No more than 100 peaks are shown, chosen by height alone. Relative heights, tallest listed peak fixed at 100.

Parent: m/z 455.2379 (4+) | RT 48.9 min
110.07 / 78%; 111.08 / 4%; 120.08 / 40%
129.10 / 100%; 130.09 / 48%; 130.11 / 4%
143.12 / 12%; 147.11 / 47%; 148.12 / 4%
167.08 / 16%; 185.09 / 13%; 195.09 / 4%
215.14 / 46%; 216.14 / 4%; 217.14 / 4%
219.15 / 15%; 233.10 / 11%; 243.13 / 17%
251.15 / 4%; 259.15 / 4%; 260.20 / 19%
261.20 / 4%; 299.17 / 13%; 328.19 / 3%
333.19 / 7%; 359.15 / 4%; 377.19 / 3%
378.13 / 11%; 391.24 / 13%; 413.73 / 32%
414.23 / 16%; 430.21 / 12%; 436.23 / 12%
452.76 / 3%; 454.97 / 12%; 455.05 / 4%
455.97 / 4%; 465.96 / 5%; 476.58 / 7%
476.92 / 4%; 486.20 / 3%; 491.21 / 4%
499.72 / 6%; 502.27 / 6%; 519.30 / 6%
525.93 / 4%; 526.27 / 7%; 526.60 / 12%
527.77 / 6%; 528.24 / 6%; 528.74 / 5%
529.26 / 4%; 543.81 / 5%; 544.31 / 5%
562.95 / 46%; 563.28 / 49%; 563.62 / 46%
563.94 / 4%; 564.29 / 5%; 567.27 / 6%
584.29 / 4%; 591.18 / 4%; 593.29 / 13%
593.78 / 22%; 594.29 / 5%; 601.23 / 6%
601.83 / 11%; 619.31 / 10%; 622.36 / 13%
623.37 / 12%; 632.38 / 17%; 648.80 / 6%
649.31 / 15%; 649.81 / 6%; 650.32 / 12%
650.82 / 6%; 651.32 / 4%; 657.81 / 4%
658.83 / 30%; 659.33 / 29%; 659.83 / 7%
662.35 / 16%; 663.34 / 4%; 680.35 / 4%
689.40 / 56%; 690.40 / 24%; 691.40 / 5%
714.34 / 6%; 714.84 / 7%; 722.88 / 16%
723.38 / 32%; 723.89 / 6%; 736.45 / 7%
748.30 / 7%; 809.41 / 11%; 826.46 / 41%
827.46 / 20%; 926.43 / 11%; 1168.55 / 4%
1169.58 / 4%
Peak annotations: 147.11 y1 +K, 260.20 y2 +L, 391.24 y3 +M, 519.30 y4 +Q, 632.38 y5 +L, 689.40 y6 +G, 826.46 y7 +H, 413.73 y7++, 543.81 y9++ +FL, 658.83 y11++ +DD, 722.88 y12++ +K, 525.93 y13+++ +M, 243.13 b2 +LE, 502.27 b4 +MK, 377.19 b9+++, 593.78 b10++ +G, 650.32 b11++ +L, 714.34 b12++ +Q, 476.58 b12+++, 129.10 y1-H2O, 130.09 y1-NH3, 1168.55 b10-H2O, 215.14 a2, 195.09 int HG, 251.15 int LH, 299.17 int GLQ, 359.15 int KDD, 378.13 int DDF, 430.21 int GLQM, 436.23 int HGLQ, 491.21 int DDFL, 110.07 Imm-H, 120.08 Imm-F, 111.08 Imm-H 13C, 130.11 y1-H2O 13C, 148.12 y1 13C, 216.14 a2 13C, 261.20 y2 13C, 414.23 y7++ 13C, 476.92 b12+++ 13C, 594.29 b10++ 13C, 650.82 b11++ 13C, 651.32 b11++ 13C2, 659.33 y11++ 13C, 659.83 y11++ 13C2, 690.40 y6 13C, 691.40 y6 13C2, 714.84 b12++ 13C, 827.46 y7 13C
Possible sequences:
#1 LEMKDDFLHGLQMLK	0.99
PTMs: none
Formula: C81H132N20O23S2
Precursor mass error: +0.5 ppm
Share of listed intensity explained: 63%
Protein match: Protein O-mannose kinase (POMK, Q9H5K3)
Location: 113-127

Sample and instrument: Sample organism: Homo sapiens. Tandem mass spectra were obtained by HCD.